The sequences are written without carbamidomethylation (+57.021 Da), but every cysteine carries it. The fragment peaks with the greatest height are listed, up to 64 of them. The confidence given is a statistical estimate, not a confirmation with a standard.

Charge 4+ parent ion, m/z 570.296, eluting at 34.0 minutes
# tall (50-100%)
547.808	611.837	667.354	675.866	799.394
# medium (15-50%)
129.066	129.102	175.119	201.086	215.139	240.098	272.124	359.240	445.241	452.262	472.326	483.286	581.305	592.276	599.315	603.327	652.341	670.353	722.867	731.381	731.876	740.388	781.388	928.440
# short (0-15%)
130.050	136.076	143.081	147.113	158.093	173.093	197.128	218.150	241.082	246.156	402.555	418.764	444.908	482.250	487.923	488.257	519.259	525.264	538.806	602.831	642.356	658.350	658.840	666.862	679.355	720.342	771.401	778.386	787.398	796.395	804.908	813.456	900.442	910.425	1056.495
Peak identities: 175.12 [y1+ +R]; 246.16 [y2+ +A]; 359.24 [y3+ +L]; 472.33 [y4+ +L]; 418.76 [y7++ +RAH]; 483.29 [y8++ +E]; 547.81 [y9++ +Q[+0.9840]]; 611.84 [y10++ +Q]; 675.87 [y11++ +Q]; 740.39 [y12++ +Q[+0.9840]]; 804.91 [y13++ +E]; 599.32 [b5+]; 670.35 [b6+ +A]; 799.39 [b7+ +E]; 928.44 [b8+ +Q[+0.9840]]; 1056.50 [b9+ +Q]; 158.09 [y1-NH3+]; 538.81 [y9-H2O++]; 602.83 [y10-H2O++]; 603.33 [y10-NH3++]; 666.86 [y11-H2O++]; 667.35 [y11-NH3++]; 731.38 [y12-H2O++]; 731.88 [y12-NH3++]; 796.40 [y13-NH3++]; 452.26 [b4-H2O+]; 581.31 [b5-H2O+]; 652.34 [b6-H2O+]; 781.39 [b7-H2O+]; 910.43 [b8-H2O+]; 215.14 [a2+]; 642.36 [a6+]; 771.40 [a7+]; 900.44 [a8+]; 173.09 [internal AE-CO]; 201.09 [internal AE]; 272.12 [internal AEA]
Proposed peptides:
1. EIRAEAEQ[+0.9840]QQQ[+0.9840]ERAHLLAR, 0.98
Chemical formula: C94H156N32O34 | Monoisotopic mass: 2277.1462 Da | Explained intensity: 74% | Bond coverage: 12 of 18 | From protein: Phakinin (BFSP2, Q13515) | Precursor neutral mass: 2277.155 Da | Order not shown by the fragments: E1-E5, R13-H15

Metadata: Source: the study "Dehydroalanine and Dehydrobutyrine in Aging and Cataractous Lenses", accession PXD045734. The sample was taken from Homo sapiens. Recorded for this sample: material: lens fiber cells; extract: urea-insoluble fraction; lens region: cortex. Protease used: trypsin. Spectra were recorded on Q Exactive using HCD fragmentation.